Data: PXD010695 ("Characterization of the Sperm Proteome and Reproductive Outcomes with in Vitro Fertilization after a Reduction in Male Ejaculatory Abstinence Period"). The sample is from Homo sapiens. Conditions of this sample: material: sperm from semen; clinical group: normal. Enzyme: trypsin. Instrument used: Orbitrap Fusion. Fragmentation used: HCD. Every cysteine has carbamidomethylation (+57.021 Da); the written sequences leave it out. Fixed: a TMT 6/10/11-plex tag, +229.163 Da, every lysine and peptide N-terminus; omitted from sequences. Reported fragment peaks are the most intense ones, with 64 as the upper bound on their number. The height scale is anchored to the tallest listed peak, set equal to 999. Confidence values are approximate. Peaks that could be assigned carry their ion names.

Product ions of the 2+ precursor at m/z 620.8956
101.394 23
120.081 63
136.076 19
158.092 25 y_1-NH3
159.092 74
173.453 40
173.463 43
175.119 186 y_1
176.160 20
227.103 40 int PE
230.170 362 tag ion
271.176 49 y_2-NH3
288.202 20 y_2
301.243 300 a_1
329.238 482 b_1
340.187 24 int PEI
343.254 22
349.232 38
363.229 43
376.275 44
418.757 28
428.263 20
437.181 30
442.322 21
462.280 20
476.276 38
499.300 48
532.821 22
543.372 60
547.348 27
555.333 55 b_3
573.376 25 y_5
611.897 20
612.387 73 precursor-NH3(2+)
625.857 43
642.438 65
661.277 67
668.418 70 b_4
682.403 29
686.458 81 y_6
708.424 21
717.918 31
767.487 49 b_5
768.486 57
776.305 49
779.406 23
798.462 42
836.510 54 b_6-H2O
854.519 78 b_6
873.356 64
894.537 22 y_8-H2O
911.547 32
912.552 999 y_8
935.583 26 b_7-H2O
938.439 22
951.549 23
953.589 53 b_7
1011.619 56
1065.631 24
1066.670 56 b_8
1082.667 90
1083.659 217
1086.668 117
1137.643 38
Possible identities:
  VPEIVSVLR - near certain
Molecular formula: C54[13C]4H102N13[15N]O15; Calculated mass: 1239.7754 Da; Share of listed intensity explained: 63%; Cleavages seen: 7 of 8; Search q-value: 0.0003; Protein's organism: Homo sapiens; Observed mass: 1239.777 Da; Stretches of unproven order: P2-E3
Another precursor seems to contribute: RIPEPELWLAVGPR (3+), giving y_4 428.263, y_5 499.300, y_7 798.462, y_8 911.547, b_6 951.549, y_10 1137.643